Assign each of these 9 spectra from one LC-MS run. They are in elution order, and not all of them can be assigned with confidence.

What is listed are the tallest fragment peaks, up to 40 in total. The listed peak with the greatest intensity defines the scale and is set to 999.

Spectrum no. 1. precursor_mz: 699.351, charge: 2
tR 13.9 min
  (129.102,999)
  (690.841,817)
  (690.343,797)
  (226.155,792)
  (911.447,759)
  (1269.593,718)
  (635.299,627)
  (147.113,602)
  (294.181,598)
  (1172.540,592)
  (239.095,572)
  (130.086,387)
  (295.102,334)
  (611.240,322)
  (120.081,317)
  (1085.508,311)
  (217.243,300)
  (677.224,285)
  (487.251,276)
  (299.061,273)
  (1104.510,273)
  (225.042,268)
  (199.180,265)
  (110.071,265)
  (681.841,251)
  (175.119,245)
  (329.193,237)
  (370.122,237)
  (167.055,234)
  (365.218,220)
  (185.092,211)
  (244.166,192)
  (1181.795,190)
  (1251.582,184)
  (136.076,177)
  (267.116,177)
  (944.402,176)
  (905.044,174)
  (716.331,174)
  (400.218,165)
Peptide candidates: {"KPSSSPSSSSTAFK": "99%"}
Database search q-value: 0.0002; Measured neutral mass: 1396.687 Da
Fragment matches: y1 (147.113) | y2 (294.181) | y3 (365.218) | y9 (911.447) | y11 (1085.508) | y12 (1172.540) | y13 (1269.593) | y13++ (635.299) | b2 (226.155) | b4 (400.218) | b5 (487.251) | b12 (1104.510) | b13 (1251.582) | y1-H2O (129.102) | y1-NH3 (130.086) | parent-H2O++ (690.343) | parent-NH3++ (690.841) | int PS (185.092) | immonium F (120.081)

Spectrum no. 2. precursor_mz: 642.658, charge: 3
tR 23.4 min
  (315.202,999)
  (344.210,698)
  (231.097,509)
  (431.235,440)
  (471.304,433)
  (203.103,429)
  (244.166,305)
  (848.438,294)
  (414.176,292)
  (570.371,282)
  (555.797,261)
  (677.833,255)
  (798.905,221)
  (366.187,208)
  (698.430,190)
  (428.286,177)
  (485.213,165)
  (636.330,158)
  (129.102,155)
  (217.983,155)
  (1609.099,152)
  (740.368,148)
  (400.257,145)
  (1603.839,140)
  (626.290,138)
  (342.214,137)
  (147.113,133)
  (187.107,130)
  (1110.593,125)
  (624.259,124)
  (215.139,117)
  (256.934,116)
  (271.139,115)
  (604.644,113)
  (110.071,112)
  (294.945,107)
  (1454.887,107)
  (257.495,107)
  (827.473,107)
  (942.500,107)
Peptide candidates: {"TEVK[+114.0429]DEPADEQVARPK": "99%"}
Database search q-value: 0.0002; Measured neutral mass: 1924.952 Da
Fragment matches: y1 (147.113) | y2 (244.166) | y4 (471.304) | y5 (570.371) | y6 (698.430) | y7 (827.473) | y8 (942.500) | y10 (1110.593) | y10++ (555.797) | y12++ (677.833) | y13++ (798.905) | y14++ (848.438) | b2 (231.097) | y1-H2O (129.102) | a2 (203.103) | int VK[+114.0429] (342.214)

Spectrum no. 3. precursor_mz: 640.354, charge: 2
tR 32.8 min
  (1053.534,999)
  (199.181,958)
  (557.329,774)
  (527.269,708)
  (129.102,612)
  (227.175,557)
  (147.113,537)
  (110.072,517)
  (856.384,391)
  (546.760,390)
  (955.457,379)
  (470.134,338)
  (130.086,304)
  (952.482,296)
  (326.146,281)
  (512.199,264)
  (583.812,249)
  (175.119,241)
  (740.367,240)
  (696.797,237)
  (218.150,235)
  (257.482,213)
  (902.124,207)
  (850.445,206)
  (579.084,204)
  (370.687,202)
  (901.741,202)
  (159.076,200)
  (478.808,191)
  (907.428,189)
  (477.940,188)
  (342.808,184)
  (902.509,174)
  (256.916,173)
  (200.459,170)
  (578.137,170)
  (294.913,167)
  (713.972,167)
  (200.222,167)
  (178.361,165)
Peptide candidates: {"LLTGNSHPELAK": "99%"}
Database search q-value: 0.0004; Measured neutral mass: 1278.693 Da
Fragment matches: y1 (147.113) | y2 (218.150) | y5 (557.329) | y9 (952.482) | y10 (1053.534) | y10++ (527.269) | y11++ (583.812) | b2 (227.175) | y1-H2O (129.102) | y1-NH3 (130.086) | a2 (199.181) | int TG (159.076) | immonium H (110.072)

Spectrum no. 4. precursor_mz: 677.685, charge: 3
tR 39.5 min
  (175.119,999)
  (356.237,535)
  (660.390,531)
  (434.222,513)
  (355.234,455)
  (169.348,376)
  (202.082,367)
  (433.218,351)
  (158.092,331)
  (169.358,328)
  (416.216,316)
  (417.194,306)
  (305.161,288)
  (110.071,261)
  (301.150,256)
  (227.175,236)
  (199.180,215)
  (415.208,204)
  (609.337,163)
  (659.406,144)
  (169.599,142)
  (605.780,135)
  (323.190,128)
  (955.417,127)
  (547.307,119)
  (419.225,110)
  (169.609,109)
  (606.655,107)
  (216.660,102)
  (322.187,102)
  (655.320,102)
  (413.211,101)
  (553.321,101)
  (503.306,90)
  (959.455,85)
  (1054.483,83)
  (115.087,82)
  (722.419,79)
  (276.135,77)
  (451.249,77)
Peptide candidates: {"DVHEHEVIHNVIPVHEK": "90%"}
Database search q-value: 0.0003; Measured neutral mass: 2030.033 Da
Fragment matches: y3 (413.211) | y5 (609.337) | y6 (722.419) | b8 (959.455) | b10++ (605.780) | b11++ (655.320) | immonium H (110.071)

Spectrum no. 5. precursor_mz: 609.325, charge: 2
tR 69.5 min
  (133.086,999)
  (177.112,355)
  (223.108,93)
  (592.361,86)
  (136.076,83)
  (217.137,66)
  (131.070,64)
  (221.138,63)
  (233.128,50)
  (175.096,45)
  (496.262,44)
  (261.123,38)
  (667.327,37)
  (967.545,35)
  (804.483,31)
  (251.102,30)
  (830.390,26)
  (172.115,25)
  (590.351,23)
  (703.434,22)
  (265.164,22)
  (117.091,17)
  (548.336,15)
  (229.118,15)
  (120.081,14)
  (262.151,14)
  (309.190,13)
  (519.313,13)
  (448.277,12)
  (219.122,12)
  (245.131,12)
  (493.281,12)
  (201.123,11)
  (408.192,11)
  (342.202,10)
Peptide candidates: {"SYYTLAATSIK": "90%"}
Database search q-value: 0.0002; Measured neutral mass: 1216.635 Da
Fragment matches: y4 (448.277) | y5 (519.313) | y6 (590.351) | y7 (703.434) | y8 (804.483) | y9 (967.545) | b2 (251.102) | a2 (223.108) | immonium Y (136.076)

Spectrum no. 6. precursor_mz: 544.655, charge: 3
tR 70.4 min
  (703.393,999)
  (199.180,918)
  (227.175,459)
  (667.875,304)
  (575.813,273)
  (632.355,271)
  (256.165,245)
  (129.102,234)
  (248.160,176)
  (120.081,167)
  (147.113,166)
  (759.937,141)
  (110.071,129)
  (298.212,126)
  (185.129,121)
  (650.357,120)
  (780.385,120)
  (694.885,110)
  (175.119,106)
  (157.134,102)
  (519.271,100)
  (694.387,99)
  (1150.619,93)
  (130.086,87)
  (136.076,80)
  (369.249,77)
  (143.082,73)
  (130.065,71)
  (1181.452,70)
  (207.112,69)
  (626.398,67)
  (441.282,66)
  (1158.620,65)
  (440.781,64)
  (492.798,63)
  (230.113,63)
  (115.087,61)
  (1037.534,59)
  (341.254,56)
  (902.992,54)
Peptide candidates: {"ILAAILTRPYGSQTK": "99%"}
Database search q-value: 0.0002; Measured neutral mass: 1630.943 Da
Fragment matches: y1 (147.113) | y2 (248.160) | y7 (780.385) | y9 (1037.534) | y9++ (519.271) | y10 (1150.619) | y10++ (575.813) | y11++ (632.355) | y12++ (667.875) | y13++ (703.393) | y14++ (759.937) | b2 (227.175) | b3 (298.212) | b4 (369.249) | y1-H2O (129.102) | y1-NH3 (130.086) | y13-H2O++ (694.387) | y13-NH3++ (694.885) | a2 (199.180) | a4 (341.254) | int AA-CO (115.087) | int AA (143.082) | int LA-CO (157.134) | int LA (185.129) | int QT (230.113) | int LAA (256.165) | immonium Y (136.076)

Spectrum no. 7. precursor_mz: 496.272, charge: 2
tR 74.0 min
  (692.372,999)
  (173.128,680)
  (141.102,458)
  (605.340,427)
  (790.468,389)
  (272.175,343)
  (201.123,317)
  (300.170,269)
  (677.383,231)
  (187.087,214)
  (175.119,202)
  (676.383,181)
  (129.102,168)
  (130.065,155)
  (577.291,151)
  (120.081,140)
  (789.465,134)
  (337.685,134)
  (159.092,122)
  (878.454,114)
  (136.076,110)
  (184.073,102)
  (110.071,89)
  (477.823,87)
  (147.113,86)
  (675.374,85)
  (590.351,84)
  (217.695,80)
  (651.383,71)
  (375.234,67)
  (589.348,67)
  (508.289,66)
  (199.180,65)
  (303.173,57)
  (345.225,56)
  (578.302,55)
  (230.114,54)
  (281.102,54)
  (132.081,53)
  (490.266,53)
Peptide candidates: {"LWSPYGIR": "99%"}
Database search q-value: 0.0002; Measured neutral mass: 990.529 Da
Fragment matches: y1 (175.119) | y3 (345.225) | y4 (508.289) | y5 (605.340) | y5++ (303.173) | y6 (692.372) | y7 (878.454) | b2 (300.170) | y6-H2O++ (337.685) | a2 (272.175) | immonium Y (136.076) | immonium W (159.092)

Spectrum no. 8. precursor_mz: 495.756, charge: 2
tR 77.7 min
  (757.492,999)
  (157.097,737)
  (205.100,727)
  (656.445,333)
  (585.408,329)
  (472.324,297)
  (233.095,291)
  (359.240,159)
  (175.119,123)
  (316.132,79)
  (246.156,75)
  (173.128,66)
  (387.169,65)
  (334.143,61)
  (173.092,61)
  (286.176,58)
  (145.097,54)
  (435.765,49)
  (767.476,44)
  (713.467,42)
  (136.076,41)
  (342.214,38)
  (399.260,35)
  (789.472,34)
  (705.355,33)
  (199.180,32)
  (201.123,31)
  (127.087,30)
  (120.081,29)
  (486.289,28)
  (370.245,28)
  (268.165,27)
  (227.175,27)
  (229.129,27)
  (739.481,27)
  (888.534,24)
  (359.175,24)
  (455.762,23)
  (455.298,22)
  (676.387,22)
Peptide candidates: {"VWDVASWK": "60%"}
Measured neutral mass: 989.497 Da
Fragment matches: y6 (705.355)
Apparently also in the isolation window: TMTALLLAR [z=2] - y1 (175.119) | b2 (233.095) | y2 (246.156) | b3 (334.143) | y3 (359.240) | y4 (472.324) | y5 (585.408) | y6 (656.445) | y7 (757.492) | y8 (888.534)

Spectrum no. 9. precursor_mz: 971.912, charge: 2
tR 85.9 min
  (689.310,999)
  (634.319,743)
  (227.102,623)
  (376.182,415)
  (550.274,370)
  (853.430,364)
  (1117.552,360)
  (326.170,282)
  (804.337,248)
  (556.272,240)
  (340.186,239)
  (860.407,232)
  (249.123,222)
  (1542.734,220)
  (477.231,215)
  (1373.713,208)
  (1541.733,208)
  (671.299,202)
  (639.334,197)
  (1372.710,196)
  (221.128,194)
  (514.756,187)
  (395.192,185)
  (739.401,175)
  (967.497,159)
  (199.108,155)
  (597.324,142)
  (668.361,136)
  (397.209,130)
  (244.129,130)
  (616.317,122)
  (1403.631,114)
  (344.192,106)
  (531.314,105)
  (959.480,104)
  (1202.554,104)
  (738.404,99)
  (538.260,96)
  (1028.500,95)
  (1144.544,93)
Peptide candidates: {"TFMC[+57.0215]GSDGNLYEMVYR": "90%"}
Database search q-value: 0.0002; Measured neutral mass: 1941.809 Da
Fragment matches: y6 (860.407) | y9 (1144.544) | y12 (1403.631) | b2 (249.123) | a2 (221.128)

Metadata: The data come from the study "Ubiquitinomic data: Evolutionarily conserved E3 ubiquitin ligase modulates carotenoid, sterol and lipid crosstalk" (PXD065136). Organism of origin: Phaffia rhodozyma. Proteins were digested with trypsin. The peptide ions were fragmented by HCD; the mass spectrometer was Q Exactive HF-X.